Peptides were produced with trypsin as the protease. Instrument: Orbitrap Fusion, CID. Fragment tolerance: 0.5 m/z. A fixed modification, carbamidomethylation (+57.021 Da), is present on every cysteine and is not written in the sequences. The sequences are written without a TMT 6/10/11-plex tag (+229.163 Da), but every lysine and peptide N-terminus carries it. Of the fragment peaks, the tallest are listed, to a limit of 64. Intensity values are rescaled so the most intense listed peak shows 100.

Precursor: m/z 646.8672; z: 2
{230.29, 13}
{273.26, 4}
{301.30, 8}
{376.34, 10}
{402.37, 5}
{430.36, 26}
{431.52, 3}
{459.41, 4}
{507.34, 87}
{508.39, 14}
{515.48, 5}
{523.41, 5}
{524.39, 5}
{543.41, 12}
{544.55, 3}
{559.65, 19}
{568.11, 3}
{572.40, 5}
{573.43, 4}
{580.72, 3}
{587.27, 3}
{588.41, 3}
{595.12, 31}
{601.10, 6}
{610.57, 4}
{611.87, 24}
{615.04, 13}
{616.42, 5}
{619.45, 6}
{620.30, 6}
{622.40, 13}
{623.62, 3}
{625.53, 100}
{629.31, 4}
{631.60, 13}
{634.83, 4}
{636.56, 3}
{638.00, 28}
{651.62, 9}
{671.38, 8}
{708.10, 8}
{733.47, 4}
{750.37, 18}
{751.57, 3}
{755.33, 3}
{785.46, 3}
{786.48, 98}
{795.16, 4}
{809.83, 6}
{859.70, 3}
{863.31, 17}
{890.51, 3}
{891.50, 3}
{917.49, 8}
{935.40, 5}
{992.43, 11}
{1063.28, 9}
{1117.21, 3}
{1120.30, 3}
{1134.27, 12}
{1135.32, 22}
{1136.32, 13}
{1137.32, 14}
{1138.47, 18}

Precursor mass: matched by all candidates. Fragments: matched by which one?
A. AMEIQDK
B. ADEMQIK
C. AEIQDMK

The answer is C, AEIQDMK. b and y ions matched: 6 for A, 4 for B and 12 for C.

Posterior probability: 99%
Interpreted peaks: a1 = 273.26 | b1 = 301.30 | y1 = 376.34 | a2 = 402.37 | b2 = 430.36 | b2+i = 431.52 | y2 = 507.34 | y2+i = 508.39 | a3 = 515.48 | b3 = 543.41 | b3+i = 544.55 | y3 = 622.40 | prec-H2O^2 = 638.00 | b4 = 671.38 | y4-NH3 = 733.47 | y4 = 750.37 | b5 = 786.48 | b6 = 917.49 | y6 = 992.43